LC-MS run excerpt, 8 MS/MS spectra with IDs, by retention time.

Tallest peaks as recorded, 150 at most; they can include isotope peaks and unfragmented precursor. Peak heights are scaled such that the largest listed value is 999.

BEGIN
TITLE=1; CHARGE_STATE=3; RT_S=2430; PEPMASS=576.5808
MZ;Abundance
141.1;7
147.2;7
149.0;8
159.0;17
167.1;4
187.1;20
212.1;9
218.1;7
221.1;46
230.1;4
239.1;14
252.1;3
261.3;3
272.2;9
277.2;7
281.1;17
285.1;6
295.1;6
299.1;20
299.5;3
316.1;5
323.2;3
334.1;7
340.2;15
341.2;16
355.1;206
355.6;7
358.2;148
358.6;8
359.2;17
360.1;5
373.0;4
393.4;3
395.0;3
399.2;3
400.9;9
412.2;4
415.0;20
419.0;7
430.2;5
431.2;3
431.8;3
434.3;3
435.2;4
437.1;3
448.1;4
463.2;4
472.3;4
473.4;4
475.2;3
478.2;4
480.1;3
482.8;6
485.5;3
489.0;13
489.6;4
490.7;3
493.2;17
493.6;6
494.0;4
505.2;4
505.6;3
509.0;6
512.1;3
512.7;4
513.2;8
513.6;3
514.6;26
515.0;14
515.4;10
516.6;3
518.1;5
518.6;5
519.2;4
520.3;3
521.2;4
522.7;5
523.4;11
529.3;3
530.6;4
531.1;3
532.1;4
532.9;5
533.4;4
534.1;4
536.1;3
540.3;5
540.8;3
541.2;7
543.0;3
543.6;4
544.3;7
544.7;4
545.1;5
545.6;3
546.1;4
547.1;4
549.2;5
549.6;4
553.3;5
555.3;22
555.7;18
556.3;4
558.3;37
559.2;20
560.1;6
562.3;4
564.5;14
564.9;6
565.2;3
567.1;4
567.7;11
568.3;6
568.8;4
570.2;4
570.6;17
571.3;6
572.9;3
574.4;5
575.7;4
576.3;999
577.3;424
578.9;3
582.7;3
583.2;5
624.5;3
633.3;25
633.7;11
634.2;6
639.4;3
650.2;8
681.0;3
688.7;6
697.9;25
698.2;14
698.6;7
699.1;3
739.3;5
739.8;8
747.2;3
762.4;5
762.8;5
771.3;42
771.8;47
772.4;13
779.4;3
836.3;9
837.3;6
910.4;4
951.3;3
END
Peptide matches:
#1 GEM(+15.99)ETEAKGESESEAK	99%
Molecular formula: C67H110N18O33S
Taxon: Mus musculus
Annotation: y14^2+ (771.8), y14^3+ (514.6), y13^2+ (697.9), b2 (187.1), parent-H2O^3+ (570.6), a2 (159.0), y8 (836.3), y1 (147.2), b3 (334.1), y8 iso1 (837.3)

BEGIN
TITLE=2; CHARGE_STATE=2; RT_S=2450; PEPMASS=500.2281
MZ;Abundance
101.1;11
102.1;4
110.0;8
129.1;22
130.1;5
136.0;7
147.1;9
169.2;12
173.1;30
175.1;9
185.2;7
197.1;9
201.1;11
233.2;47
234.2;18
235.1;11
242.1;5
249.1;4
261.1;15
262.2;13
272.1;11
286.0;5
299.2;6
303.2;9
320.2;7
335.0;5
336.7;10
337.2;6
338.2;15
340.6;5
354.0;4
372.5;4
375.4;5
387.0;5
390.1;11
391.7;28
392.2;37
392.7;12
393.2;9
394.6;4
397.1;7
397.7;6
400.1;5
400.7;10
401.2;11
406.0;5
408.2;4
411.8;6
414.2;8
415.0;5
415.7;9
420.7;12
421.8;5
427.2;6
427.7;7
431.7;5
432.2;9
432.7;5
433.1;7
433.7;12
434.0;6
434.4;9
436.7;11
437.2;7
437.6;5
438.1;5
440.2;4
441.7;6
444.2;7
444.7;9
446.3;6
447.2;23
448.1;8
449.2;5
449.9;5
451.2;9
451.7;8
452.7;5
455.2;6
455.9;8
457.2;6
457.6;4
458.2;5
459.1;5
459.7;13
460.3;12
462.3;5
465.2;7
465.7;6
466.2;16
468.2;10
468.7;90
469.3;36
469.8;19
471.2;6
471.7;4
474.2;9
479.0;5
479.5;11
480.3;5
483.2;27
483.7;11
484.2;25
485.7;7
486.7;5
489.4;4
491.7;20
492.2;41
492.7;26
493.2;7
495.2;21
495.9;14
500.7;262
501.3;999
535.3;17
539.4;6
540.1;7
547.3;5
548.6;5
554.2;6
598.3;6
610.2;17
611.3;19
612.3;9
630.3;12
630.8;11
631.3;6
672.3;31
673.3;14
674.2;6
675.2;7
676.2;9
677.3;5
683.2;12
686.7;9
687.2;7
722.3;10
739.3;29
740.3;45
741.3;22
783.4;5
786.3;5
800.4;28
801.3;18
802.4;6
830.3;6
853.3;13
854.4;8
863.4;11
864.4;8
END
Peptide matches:
#1 M(+15.99)LEAM(+15.99)GTSK	90%
Molecular formula: C39H70N10O16S2
Taxon: Mus musculus
Annotation: a2 (233.2), parent-NH3^2+ (492.2), y4 (392.2), y7 (739.3), y1-H2O (129.1), y6 (610.2), b2 (261.1), b8 (853.3), b3 (390.1), y1 (147.1), b8 iso1 (854.4)

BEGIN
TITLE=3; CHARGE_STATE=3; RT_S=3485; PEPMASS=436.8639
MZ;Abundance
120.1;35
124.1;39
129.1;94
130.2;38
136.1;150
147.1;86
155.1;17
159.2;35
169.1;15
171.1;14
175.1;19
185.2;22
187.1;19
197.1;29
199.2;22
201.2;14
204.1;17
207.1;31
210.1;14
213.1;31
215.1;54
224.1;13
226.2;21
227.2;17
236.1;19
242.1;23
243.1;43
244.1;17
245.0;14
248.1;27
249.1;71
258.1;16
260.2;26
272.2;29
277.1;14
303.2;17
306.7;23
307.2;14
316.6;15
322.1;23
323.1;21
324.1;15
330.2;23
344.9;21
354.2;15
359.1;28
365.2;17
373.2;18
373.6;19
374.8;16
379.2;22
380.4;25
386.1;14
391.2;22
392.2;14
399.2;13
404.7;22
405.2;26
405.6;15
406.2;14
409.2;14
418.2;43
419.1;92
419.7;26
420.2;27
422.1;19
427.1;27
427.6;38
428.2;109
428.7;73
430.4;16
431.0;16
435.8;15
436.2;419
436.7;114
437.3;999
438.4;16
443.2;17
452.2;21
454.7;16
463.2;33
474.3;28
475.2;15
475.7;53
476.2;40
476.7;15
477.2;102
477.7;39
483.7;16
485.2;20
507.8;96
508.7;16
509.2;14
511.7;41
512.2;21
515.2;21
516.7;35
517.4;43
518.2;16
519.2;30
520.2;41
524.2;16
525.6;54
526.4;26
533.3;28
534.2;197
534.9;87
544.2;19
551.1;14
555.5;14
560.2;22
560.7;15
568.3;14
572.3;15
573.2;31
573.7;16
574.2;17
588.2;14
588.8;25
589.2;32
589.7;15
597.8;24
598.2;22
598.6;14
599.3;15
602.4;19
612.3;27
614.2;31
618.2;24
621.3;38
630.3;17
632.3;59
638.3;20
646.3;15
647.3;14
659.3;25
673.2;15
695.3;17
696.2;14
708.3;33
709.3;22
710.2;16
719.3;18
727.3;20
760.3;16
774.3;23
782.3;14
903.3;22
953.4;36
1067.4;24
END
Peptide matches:
#1 YLEEDDHM(+15.99)IK	99%
Molecular formula: C56H85N13O21S
Taxon: Mus musculus
Annotation: Imm-Y (136.1), y1-H2O (129.1), y1 (147.1), a2 (249.1), y2 (260.2), y5 (659.3), y6 (774.3), y5^2+ (330.2), y7 (903.3), y4 (544.2), b2 (277.1)

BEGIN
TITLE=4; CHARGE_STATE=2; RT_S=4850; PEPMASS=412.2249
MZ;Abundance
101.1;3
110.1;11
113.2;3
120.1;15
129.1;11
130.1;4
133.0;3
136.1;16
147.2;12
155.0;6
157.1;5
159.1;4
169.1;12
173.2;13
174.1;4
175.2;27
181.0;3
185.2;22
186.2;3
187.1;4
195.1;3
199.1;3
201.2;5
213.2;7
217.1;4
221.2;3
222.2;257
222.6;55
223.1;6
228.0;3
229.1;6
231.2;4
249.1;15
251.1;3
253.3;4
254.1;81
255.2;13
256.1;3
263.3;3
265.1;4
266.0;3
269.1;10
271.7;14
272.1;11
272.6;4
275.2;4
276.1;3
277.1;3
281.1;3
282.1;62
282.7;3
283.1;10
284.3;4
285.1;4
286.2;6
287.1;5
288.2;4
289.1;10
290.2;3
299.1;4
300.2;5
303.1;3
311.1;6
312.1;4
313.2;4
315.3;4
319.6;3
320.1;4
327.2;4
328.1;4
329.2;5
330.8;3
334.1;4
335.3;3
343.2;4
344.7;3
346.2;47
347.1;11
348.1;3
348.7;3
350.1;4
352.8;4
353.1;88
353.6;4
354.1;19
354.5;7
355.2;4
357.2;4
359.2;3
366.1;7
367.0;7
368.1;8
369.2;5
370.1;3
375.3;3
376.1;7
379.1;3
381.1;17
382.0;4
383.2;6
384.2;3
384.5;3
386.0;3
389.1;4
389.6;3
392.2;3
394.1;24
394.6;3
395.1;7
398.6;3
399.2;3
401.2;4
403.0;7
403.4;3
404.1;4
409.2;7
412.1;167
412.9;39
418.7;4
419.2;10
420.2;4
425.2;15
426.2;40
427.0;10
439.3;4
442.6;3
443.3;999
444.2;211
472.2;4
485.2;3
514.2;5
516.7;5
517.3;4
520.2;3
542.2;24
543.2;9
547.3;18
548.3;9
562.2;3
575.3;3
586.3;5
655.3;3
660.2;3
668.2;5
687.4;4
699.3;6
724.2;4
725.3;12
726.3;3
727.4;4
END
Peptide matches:
#1 (-17.03)-QGIVPGNR	99%
Molecular formula: C35H58N12O11
Annotation: y4 (443.3), y4^2+ (222.2), y4 iso1 (444.2), a4 (353.1), a3 (254.1), b3 (282.1), y3 (346.2), y4-NH3 (426.2), y1 (175.2), y5 (542.2), y4-NH3 iso1 (427.0), y5 iso1 (543.2)

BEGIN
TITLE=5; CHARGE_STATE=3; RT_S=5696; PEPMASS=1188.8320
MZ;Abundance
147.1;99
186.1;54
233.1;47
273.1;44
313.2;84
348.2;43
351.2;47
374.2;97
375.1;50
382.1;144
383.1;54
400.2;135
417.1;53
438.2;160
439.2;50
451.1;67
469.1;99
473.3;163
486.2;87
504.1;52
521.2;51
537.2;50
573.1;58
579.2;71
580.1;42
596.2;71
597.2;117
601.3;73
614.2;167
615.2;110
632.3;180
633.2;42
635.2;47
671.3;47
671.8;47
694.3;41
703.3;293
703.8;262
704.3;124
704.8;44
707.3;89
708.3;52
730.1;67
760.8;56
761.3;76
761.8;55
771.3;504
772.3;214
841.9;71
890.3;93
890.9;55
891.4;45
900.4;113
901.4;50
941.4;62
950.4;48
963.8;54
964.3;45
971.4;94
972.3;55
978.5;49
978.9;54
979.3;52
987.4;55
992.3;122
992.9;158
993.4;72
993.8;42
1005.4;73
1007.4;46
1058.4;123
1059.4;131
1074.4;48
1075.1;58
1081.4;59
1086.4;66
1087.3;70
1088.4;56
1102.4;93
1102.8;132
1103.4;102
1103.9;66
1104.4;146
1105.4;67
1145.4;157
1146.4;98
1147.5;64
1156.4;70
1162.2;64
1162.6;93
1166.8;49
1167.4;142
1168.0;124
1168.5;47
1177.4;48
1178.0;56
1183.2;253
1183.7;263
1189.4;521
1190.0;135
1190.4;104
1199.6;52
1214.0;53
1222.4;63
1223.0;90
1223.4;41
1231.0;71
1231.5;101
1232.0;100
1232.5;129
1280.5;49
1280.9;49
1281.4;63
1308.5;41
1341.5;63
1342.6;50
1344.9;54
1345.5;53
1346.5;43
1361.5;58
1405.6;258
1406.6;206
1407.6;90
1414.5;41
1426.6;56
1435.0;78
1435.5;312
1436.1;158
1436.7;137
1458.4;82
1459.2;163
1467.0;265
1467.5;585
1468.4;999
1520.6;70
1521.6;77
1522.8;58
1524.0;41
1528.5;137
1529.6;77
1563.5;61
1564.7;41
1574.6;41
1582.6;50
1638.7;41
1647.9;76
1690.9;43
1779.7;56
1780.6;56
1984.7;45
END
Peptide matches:
#1 QGSGSSQPM(+15.99)EVQEGYGFGSDDPYSSAEPHVSGM(+15.99)K	99%
Molecular formula: C148H218N40O59S2
Taxon: Mus musculus
Annotation: y27^2+ (1467.5), y7 (771.3), y13^2+ (703.3), y13 (1405.6), y7 iso1 (772.3), y13 iso1 (1406.6), b7 (632.3), b7-H2O (614.2), y4 (438.2), y19^2+ (992.9), y11 (1145.4), b11 (1104.4), y22^2+ (1167.4), b5-NH3 (400.2), y21^2+ (1102.8), b12 (1232.5), y10 (1058.4), y8 (900.4), y23^2+ (1231.5), y1 (147.1), y11 iso1 (1146.4), y9 (971.4), y17^2+ (890.3), b6-H2O or y9^2+ (486.2), y14 iso1 (1521.6), b10 (1005.4), y14 (1520.6), b11 iso1 (1105.4), b11-H2O (1086.4), b13 (1361.5), y14^2+ (760.8), y17 iso1 (1780.6), y17 (1779.7), b10-H2O (987.4), y9 iso1 (972.3), y25^2+ (1344.9), b2 (186.1), b5 (417.1), b6 (504.1), y5 (537.2), y4 iso1 (439.2), y8 iso1 (901.4), y24^2+ (1280.5), y3 (351.2), b3 (273.1), b7 iso1 (633.2), b16 (1638.7), y12 (1308.5), y29^2+ (1574.6)

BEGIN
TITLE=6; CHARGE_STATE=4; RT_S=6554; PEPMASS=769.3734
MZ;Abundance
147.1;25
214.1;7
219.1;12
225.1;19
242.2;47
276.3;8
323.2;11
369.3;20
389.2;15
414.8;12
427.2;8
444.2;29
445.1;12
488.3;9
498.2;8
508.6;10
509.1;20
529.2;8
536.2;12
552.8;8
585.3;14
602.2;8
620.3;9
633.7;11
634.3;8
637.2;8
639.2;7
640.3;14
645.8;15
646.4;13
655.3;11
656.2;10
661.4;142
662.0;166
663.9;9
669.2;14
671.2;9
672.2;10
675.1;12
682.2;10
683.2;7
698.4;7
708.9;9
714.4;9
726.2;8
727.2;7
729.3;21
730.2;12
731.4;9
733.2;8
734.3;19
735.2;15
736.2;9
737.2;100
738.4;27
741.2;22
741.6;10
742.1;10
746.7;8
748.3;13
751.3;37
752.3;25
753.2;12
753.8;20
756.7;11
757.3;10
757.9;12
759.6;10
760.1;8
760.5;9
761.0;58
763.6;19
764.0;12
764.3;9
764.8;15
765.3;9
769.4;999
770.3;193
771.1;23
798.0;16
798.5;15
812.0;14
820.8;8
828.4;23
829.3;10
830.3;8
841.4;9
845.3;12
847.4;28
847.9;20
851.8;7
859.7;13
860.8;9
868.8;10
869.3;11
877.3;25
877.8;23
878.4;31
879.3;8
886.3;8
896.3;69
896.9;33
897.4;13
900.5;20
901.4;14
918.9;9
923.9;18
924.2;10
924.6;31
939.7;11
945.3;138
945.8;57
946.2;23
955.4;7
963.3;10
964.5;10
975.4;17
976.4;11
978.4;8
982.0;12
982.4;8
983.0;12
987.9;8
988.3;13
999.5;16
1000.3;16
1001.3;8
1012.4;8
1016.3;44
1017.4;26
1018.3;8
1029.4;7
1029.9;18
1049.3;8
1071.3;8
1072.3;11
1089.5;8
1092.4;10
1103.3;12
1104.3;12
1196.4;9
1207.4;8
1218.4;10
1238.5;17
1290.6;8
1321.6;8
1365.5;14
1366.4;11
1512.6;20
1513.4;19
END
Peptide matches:
#1 LQM(+15.99)FFANNHDQEFDPPKVYPPVPAEK	99%
Molecular formula: C142H204N34O41S
Taxon: Mus musculus
Annotation: y12^2+ (661.4), y24^3+ (945.3), y7 (737.2), y23^3+ (896.3), b2 (242.2), y4 (444.2), y22^3+ (847.4), y7 iso1 (738.4), b14^2+ (877.3), y1 (147.1), y7^2+ (369.3), y8 (900.5), b2-NH3 (225.1), y9 (999.5), b3 (389.2), y6 (640.3), y8 iso1 (901.4), y4 iso1 (445.1), b4 (536.2), y2 (276.3)

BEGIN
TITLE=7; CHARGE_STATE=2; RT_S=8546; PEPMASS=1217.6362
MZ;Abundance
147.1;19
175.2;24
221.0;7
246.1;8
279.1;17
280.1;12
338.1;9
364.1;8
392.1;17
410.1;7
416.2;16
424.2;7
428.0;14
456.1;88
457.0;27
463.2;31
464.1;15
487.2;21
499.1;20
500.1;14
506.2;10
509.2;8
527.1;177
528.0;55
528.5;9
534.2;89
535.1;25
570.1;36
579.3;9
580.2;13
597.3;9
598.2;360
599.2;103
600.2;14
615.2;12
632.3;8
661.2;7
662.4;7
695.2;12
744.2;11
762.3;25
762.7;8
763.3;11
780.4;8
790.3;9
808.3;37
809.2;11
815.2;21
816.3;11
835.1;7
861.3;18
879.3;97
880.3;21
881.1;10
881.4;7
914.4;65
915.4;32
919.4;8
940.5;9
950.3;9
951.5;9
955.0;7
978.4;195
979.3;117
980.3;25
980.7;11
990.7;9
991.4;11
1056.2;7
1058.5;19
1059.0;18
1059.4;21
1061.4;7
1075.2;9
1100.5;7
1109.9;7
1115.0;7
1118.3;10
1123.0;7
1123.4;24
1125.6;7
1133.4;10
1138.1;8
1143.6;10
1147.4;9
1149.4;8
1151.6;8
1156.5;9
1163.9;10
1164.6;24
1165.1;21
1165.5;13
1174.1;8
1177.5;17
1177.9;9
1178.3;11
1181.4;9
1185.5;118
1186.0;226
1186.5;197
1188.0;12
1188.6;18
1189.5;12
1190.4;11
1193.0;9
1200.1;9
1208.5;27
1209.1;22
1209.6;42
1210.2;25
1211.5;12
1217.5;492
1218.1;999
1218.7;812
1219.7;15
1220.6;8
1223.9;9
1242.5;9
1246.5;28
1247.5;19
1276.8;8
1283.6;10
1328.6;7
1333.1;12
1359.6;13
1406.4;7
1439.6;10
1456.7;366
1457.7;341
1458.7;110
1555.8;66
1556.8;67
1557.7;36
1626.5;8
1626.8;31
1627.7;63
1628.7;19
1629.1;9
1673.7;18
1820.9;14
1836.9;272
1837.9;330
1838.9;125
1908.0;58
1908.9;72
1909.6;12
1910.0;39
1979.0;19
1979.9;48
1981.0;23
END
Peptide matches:
#1 (+42.01)-M(+15.99)EHAAPLAVPLGQAEVFQALQR	99%
Molecular formula: C108H172N30O32S
Taxon: Mus musculus
Annotation: y13 (1456.7), b5 (598.2), y13 iso1 (1457.7), y17 iso1 (1837.9), y17 (1836.9), b9 (978.4), b4 (527.1), b9 iso1 (979.3), b5 iso1 (599.2), b8 (879.3), b3 (456.1), y18 iso1 (1908.9), y14 (1555.8), y18 (1908.0), b4 iso1 (528.0), parent-NH3^2+ (1209.6), b7 (808.3), a5 (570.1), y15 (1626.8), y11 (1246.5), b3 iso1 (457.0), y6 (762.3), y1 (175.2), b8 iso1 (880.3), y4 (487.2), a4 (499.1), y19 (1979.0), y11 iso1 (1247.5), b11 (1188.6), y3 (416.2), a3 (428.0), b5-H2O (580.2), y12 (1359.6), b6 (695.2), b7 iso1 (809.2), y5-H2O (597.3), b7-H2O (790.3), b4-H2O (509.2), y9 (1061.4)

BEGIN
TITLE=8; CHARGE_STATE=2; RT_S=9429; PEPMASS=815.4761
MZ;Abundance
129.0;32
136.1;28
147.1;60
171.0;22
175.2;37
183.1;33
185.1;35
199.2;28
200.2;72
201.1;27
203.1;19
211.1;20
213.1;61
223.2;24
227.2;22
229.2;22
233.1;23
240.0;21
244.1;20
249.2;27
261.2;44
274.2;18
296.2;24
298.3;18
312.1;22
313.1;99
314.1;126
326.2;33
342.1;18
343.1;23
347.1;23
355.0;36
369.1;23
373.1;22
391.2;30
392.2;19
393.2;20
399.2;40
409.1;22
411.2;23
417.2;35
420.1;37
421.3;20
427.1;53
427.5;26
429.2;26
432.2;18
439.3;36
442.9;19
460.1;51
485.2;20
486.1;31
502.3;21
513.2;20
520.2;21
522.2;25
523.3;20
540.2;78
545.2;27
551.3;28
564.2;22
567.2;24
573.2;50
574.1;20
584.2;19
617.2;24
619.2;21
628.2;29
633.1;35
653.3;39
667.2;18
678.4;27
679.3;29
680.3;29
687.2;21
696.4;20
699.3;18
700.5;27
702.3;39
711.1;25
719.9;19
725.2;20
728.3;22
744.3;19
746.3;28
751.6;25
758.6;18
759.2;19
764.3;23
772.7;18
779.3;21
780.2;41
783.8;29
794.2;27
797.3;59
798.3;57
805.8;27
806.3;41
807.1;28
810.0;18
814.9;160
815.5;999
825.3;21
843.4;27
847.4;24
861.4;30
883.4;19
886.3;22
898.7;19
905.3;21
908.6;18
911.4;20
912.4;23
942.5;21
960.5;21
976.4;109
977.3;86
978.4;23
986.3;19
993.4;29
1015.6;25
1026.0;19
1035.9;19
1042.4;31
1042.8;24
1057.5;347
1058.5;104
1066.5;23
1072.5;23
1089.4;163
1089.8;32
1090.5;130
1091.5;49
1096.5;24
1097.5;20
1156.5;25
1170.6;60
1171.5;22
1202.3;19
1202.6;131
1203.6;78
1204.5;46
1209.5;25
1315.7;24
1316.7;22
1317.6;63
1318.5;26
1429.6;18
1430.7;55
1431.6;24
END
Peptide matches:
#1 AQLFIPLNLSC(+57.02)LLK	99%
Molecular formula: C76H128N18O19S
Taxon: Mus musculus
Annotation: y9 (1057.5), y9 iso1 (1058.5), b3 (313.1), b2 (200.2), y11 (1317.6), y1 (147.1), y10 (1170.6), y12 (1430.7), b4 (460.1), b5 (573.2), y13^2+ (780.2), parent-H2O^2+ (806.3), b6-NH3 (653.3), b2-NH3 (183.1), y1-H2O (129.0), b9-NH3 (993.4), a5 (545.2), y11 iso1 (1318.5), b3-NH3 (296.2), y7 (847.4), y12 iso1 (1431.6), y10 iso1 (1171.5), y3 (373.1), y8-H2O (942.5), y8 (960.5), b5 iso1 (574.1), a4 (432.2)

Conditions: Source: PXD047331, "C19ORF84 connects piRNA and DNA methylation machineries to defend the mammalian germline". Species sampled: Mus musculus. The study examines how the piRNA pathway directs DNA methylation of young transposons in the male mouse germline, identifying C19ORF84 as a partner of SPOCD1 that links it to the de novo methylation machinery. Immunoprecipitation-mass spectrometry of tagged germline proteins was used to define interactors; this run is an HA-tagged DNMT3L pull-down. The enzyme used for digestion was trypsin. The peptide ions were fragmented by HCD; the mass spectrometer was Orbitrap Fusion Lumos. Fragment m/z values are accurate only to about 0.5.